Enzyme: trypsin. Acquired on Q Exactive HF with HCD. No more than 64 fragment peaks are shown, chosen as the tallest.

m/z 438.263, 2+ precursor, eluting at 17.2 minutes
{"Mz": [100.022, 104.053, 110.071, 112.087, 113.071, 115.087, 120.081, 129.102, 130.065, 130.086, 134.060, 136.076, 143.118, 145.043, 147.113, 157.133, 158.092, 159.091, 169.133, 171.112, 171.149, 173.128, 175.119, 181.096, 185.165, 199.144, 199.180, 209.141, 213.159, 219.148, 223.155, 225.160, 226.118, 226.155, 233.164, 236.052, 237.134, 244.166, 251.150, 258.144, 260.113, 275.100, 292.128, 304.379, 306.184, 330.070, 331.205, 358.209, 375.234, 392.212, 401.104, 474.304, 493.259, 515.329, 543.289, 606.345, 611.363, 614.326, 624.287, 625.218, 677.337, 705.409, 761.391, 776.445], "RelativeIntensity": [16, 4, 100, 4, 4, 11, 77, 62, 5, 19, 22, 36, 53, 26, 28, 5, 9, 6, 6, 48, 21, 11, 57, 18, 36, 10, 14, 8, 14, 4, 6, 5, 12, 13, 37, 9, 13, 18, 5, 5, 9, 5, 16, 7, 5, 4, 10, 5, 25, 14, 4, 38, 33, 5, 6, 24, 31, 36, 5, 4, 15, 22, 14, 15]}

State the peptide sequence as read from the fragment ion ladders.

Precursor neutral mass is 874.511 Da (m/z 438.263, charge state 2+).

Series: y; read from: C-terminus; start: water plus a proton (19.018):
y1 147.113: +128.095 = K
y? 392.212: +245.099 = a mass that would fit M + N
y? 493.259: +101.047 = T
y? 606.345: +113.086 = L/I
y? 705.409: +99.064 = V
y? 776.445: +71.036 = A
The whole peptide (MH+) lies 99.07 above the last y ion, matching V

Combined: VAVLT<gap 245.099>K. These steps give only the mass of each gap. L is written for L/I.

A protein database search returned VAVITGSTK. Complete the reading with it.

245.099 = GST (calculated 245.101)
The peptide's calculated mass is 874.512 Da.

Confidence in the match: very high, 99%
Interpreted peaks:
m/z 147.113: y1
m/z 392.212: y4
m/z 493.259: y5
m/z 606.345: y6
m/z 705.409: y7
m/z 776.445: y8
m/z 171.112: b2
m/z 129.102: y1-H2O
m/z 130.086: y1-NH3
m/z 143.118: a2